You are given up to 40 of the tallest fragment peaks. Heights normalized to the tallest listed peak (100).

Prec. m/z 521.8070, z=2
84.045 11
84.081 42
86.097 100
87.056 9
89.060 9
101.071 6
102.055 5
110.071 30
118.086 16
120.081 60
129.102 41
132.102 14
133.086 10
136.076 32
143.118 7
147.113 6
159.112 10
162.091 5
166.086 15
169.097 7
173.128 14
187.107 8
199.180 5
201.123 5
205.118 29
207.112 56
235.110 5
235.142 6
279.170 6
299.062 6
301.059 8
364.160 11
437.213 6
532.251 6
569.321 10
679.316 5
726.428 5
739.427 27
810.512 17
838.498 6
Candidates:
#1 RLMPALGVSV	90%
Intensity explained: 29%
Cleavages seen: 4 of 9
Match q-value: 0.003
Protein's organism: Homo sapiens
Precursor neutral mass: 1041.599 Da
Fragment matches: 86.097 -> imm(L/I), 205.118 -> y2+, 739.427 -> b7+, 118.086 -> y1+, 569.321 -> b5+, 187.107 -> y2-H2O+, 838.498 -> b8+

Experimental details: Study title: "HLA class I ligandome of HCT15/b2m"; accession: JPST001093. Source organism: Homo sapiens. Immunopeptidomics study profiling the HLA class I ligandome (peptides presented by HLA class I) of the colorectal cancer cell line HCT15 carrying beta-2-microglobulin (HCT15/b2m). HLA class I complexes were immunoprecipitated with the W6/32 antibody and the eluted peptides analysed by LC-MS/MS; a single run is deposited. Data were acquired on peptides that had not been treated with a protease. Instrument for these spectra: Q Exactive.